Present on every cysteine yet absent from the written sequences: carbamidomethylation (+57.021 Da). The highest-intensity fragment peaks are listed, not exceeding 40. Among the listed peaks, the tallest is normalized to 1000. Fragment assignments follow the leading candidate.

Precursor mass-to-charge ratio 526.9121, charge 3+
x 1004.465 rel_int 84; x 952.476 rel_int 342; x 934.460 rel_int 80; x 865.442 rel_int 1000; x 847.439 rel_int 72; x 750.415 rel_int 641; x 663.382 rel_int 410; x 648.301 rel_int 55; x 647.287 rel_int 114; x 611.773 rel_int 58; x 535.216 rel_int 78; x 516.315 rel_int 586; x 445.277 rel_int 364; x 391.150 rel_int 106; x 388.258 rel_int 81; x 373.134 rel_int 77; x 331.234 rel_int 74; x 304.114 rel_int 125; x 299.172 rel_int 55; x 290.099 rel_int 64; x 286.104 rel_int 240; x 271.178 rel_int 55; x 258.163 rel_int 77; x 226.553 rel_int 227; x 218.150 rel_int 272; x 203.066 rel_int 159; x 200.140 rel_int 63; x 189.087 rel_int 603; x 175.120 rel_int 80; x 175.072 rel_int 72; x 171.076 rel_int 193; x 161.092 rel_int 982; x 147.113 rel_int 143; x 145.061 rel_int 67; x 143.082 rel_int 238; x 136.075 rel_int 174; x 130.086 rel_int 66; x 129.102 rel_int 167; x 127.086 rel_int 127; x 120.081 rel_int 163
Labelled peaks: y1 at 175.120 | y9 at 1004.465 | y11^2+ at 611.773 | y12^2+ at 647.287 | a2 at 258.163
Ranking:
#1 VWASMGEEDKAAER (0.65)
Observed mass: 1577.714 Da

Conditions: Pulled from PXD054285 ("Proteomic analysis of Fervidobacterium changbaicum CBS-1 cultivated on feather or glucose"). Species: Fervidobacterium changbaicum. Bead-beating protein extraction, short SDS-PAGE migration, single band excision, cysteine alkylation, trypsin digestion; Exploris 480 data-dependent acquisition, label-free spectral counting. The digest was prepared with trypsin. Data were collected on Orbitrap Exploris 480.